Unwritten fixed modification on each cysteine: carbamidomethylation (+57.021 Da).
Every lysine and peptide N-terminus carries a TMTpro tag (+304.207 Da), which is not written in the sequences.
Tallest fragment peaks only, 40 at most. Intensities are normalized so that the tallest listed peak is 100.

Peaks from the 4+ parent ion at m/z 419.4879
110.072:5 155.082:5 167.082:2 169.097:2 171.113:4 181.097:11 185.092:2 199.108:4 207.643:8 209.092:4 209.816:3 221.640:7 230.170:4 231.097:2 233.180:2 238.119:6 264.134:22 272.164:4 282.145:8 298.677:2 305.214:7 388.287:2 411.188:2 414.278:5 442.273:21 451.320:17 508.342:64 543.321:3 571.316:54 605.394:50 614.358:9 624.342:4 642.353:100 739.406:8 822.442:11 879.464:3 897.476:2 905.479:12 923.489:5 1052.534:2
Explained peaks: imm. H at 110.072, int PG at 155.082, int AP at 169.097, int PT-CO at 171.113, int PT-H2O at 181.097, int PT at 199.108, b1++ at 221.640, int TE at 231.097, whole tag at 305.214, a1+ at 414.278, b1+ at 442.273, y1+ at 451.320, y2+ at 508.342, a2+ at 543.321, b2+ at 571.316, y3+ at 605.394, a3+ at 614.358, b3-H2O+ at 624.342, b3+ at 642.353, b4+ at 739.406, b5-H2O+ at 822.442, b6-H2O+ at 923.489, b7-H2O+ at 1052.534
First choice: HEAPTTEPGK
Assignment confidence: 99%
Formula: C61[13C]14H121N15[15N]4O23
Mass error: -0.5 ppm
Matched intensity: 82%
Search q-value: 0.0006
Order not shown by the fragments: T5-E7

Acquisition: In terms of species, the sample is from Python bivittatus. Protein cleavage by trypsin. Instrument: Q Exactive HF-X. Multiply charged fragments may be listed at their singly charged m/z, since the data were charge-deconvoluted.